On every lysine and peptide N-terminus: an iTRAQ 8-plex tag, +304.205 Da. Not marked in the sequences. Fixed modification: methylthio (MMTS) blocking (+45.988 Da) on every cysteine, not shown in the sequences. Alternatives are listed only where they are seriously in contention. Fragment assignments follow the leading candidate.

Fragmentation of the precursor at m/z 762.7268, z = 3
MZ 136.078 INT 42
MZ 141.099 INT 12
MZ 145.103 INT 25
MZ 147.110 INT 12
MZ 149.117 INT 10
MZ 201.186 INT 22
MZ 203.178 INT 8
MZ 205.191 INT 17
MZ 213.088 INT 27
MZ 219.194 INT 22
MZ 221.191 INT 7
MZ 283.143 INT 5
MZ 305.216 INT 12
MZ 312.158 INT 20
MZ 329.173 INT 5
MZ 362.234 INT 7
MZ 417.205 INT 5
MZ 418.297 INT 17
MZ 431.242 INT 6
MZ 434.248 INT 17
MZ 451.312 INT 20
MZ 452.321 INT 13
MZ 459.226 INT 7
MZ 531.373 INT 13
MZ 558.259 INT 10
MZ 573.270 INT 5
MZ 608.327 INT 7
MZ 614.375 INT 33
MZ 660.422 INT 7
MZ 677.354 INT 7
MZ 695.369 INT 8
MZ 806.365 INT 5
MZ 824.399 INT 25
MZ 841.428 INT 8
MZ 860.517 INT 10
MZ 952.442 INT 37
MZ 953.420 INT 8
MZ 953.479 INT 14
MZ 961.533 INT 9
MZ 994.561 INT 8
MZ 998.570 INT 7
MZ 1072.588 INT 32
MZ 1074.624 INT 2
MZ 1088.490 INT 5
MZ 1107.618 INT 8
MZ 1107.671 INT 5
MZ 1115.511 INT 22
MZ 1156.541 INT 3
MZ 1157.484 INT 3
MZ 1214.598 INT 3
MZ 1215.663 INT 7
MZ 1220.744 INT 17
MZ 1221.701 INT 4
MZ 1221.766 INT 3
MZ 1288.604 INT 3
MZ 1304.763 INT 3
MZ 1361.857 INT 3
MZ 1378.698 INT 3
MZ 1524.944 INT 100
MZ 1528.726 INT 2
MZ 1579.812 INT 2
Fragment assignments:
m/z 136.078: imm. Y
m/z 434.248: b1+
m/z 451.312: y1+
m/z 608.327: b3+
m/z 614.375: y2+
m/z 677.354: b4-H2O+
m/z 806.365: b5-H2O+
m/z 824.399: b5+
m/z 860.517: y4+
m/z 952.442: b6+
m/z 1072.588: y6+
m/z 1115.511: b7+
m/z 1214.598: b8+
Proposed peptide: ESSSEQYVPDVFYK - 0.99
Mods: only the fixed ones | Theoretical neutral mass: 2285.1677 Da | Share of listed intensity explained: 33% | Source protein: Nuclear protein localization protein 4 homolog (NPLOC4, Q8TAT6) | Location: 414-427 | Organism: Homo sapiens | Precursor neutral mass: 2285.159 Da

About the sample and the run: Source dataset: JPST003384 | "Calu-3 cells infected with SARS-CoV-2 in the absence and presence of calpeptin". Sample source (organism): Homo sapiens. Sample conditions: strain: Calu-3; material: cells. Protein digestion was performed with trypsin. Instrument: TripleTOF 5600.